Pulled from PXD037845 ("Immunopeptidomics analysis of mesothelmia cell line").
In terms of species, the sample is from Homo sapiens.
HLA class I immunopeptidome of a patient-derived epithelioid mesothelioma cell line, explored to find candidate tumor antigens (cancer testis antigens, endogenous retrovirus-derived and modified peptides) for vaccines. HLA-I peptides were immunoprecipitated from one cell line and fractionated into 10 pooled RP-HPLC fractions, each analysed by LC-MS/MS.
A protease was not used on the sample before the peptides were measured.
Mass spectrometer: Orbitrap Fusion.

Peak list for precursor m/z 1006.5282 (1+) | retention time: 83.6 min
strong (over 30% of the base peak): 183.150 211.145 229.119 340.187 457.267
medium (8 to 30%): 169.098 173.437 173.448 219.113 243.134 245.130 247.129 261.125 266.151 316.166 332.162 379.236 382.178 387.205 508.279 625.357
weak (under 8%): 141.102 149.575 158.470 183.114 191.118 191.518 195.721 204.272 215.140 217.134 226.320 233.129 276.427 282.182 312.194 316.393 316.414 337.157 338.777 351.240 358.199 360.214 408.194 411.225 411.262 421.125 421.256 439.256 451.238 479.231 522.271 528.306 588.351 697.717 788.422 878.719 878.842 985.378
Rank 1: FAYPAPLEV
Posterior probability: 0.99
Other possibilities: none
Formula: C50H71N9O13 | Backbone bonds with an ion: 6 of 8 | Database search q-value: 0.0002 | Protein match: 26S proteasome non-ATPase regulatory subunit 1 (PSMD1, Q99460)
Identified fragments: 457.267 y4; 340.187 internal PLE; 229.119 y2-H2O; 625.357 y6; 508.279 internal PAPLE; 219.113 b2; 332.162 internal AYP; 247.129 y2; 379.236 internal PAPL; 266.151 internal PAP; 382.178 b3; 360.214 y3; 439.256 y4-H2O; 479.231 b4; 191.118 a2; 528.306 y5; 411.225 internal APLE; 788.422 y7; 451.238 a4; 282.182 internal APL